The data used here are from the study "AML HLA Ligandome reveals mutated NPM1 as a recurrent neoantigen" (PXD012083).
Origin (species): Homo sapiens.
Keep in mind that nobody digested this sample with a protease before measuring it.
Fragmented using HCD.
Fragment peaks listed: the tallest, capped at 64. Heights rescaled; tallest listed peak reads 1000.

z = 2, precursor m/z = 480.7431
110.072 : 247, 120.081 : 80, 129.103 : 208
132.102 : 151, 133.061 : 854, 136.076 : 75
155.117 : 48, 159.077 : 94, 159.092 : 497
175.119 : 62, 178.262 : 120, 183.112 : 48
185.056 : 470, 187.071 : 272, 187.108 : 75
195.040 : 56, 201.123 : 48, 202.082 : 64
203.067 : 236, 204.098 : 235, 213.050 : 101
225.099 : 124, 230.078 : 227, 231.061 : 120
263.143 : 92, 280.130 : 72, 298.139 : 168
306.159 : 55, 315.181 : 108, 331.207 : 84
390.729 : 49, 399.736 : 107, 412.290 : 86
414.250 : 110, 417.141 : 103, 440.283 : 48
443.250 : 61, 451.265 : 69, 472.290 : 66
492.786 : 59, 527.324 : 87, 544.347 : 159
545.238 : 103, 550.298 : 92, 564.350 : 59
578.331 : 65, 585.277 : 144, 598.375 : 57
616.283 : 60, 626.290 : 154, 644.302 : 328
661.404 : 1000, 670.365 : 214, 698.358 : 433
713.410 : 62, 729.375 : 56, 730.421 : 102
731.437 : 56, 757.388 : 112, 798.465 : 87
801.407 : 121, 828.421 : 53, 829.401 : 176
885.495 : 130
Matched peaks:
133.061,y1+
204.098,y2+
544.347,y5+
730.421,y6+
231.061,b2+
417.141,b3+
545.238,b4+
644.302,b5+
757.388,b6+
828.421,b7+
187.071,y2-NH3+
527.324,y5-NH3+
213.050,b2-H2O+
626.290,b5-H2O+
203.067,a2+
412.290,int KVIA
414.250,int WKV
159.092,immonium W
Peptide: DDWKVIAN, confident
Explained intensity: 38%; Cleavages seen: 6 of 7; Organism: Homo sapiens; Measured neutral mass: 959.472 Da; Order taken from the database: none
Likely co-fragmented peptide: DNIDVSHPIIYR (3+, m/z 481.25): y1+ 175.119, b2+ 230.078, y3+ 451.265, y4+ 564.350, y5+ 661.404, y6+ 798.465, y7+ 885.495